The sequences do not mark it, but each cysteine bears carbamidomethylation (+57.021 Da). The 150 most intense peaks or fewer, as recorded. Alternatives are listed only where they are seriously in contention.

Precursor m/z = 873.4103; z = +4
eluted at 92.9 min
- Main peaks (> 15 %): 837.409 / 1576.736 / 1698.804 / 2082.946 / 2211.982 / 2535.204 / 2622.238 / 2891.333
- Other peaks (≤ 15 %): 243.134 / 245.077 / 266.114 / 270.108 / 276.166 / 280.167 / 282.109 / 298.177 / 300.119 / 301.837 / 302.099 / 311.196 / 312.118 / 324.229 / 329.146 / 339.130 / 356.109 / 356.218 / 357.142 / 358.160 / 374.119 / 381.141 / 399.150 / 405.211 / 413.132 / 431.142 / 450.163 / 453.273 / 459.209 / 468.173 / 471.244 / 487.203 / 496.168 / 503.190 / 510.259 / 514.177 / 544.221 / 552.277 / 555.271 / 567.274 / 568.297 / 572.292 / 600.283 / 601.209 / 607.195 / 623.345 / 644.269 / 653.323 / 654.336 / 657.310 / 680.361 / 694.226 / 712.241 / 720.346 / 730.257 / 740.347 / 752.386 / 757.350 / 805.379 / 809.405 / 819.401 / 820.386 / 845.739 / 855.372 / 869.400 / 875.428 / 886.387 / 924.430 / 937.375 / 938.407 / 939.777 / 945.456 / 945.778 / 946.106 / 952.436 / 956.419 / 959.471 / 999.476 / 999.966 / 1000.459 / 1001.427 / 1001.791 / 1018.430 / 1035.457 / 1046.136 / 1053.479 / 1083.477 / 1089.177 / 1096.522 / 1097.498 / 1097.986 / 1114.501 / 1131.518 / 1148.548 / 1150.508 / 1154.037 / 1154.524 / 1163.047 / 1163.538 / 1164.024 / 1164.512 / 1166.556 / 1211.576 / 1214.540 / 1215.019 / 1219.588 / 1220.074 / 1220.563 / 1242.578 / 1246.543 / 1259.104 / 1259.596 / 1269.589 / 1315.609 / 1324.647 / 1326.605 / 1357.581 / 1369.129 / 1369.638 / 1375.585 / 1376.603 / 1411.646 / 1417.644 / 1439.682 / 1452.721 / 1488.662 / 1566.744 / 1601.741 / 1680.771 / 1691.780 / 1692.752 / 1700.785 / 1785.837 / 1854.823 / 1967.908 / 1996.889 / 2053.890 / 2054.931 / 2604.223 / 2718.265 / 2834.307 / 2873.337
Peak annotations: 243.134: int. LE; 245.077: int. ED; 270.108: int. GPD; 276.166: y2; 280.167: int. SPL-H2O; 282.109: int. PDS-H2O; 298.177: int. SPL; 300.119: int. PDS; 302.099: int. DEG; 324.229: int. PLL; 356.109: int. EDE-H2O; 356.218: b3; 357.142: int. GPDS; 358.160: int. LED; 374.119: int. EDE; 399.150: int. DEGP; 405.211: y3; 431.142: int. EDEG; 453.273: int. PLLE; 471.244: b4; 487.203: int. LEDE; 510.259: int. PDSPL; 552.277: y4; 568.297: int. PLLED; 572.292: a5; 600.283: b5; 653.323: y5; 657.310: b6; 720.346: y12++; 740.347: y6; 819.401: y7-H2O; 820.386: y7-NH3; 837.409: y7; 845.739: y21+++; 869.400: b8; 938.407: b9-H2O; 945.456: y24+++; 952.436: y8; 956.419: b9; 1035.457: b10-H2O; 1053.479: b10; 1083.477: y9; 1097.498: y18-H2O++; 1097.986: y18-NH3++; 1131.518: b20-H2O++; 1148.548: b11-H2O; 1154.037: y19-H2O++; 1154.524: y19-NH3++; 1163.047: y19++; 1166.556: b11; 1211.576: y10; 1219.588: y20++; 1259.104: y21-H2O++; 1259.596: y21-NH3++; 1326.605: y11; 1369.129: y23++; 1369.638: y23++ iso1; 1417.644: y24++; 1439.682: y12; 1576.736: y13; 1680.771: y29-NH3++; 1691.780: y14; 1854.823: y15; 1967.908: y16; 2082.946: y17; 2211.982: y18; 2535.204: y21; 2604.223: y22-H2O; 2622.238: y22; 2834.307: y24; 2873.337: y25-H2O; 2891.333: y25
Shortlist: {"ILEDEGPDSPLLEDLYDHIDKMDPSTFETR": "99%"}
Mods: none | Elemental formula: C152H232N36O56S | Calculated mass: 3489.6134 Da | Mass error: -0.4 ppm | Intensity explained: 78% | Bond coverage: 26 of 29 | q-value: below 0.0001 | Observed mass: 3489.612 Da | Order taken from the database: I1-E3, T29-R30

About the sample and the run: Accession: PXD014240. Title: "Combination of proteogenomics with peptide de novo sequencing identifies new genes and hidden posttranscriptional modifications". This one is from Sordaria macrospora. Recorded for this sample: strain: R19027 (wild type); genotype: wild type; genome: PRJNA391581; material: mycelium; time: 7 days; medium: BMM liquid medium; method: trypsin digestion, pH 8. Cleavage enzyme: trypsin.